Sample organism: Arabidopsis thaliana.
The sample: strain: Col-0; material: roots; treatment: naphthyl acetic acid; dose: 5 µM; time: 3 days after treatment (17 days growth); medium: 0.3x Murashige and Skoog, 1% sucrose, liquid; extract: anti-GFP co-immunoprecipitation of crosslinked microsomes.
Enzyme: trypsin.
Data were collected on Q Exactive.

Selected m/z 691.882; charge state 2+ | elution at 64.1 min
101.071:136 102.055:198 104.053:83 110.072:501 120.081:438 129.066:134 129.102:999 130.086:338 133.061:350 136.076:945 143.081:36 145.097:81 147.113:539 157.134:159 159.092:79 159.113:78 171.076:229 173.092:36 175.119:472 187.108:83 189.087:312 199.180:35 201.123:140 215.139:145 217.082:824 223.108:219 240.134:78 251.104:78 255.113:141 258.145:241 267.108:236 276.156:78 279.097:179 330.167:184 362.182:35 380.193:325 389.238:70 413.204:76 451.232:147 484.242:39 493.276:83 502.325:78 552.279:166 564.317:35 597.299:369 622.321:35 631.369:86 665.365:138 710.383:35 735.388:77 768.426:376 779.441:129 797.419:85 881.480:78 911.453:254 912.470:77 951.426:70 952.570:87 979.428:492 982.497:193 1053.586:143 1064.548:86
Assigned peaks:
m/z 147.113: y1
m/z 276.156: y2
m/z 389.238: y3
m/z 502.325: y4
m/z 631.369: y5
m/z 768.426: y6
m/z 1053.586: y9
m/z 217.082: b2
m/z 330.167: b3
m/z 129.102: y1-H2O
m/z 130.086: y1-NH3
m/z 258.145: y2-H2O
m/z 413.204: b4-H2O
m/z 484.242: b5-H2O
m/z 189.087: a2
m/z 362.182: int IHE-H2O
m/z 380.193: int IHE
m/z 451.232: int AIHE
m/z 493.276: int IHEI
m/z 102.055: Imm-E
m/z 110.072: Imm-H
Ranking:
1. TDLTAIHEILEK 99%
Modifications: none | Molecular formula: C61H103N15O21 | Intensity explained: 45% | Bond coverage: 8 of 11 | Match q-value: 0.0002 | Protein match: Serine/threonine-protein kinase BSK7 (BSK7, F4I3M3) | Residues: 346-357 | Taxon: Arabidopsis thaliana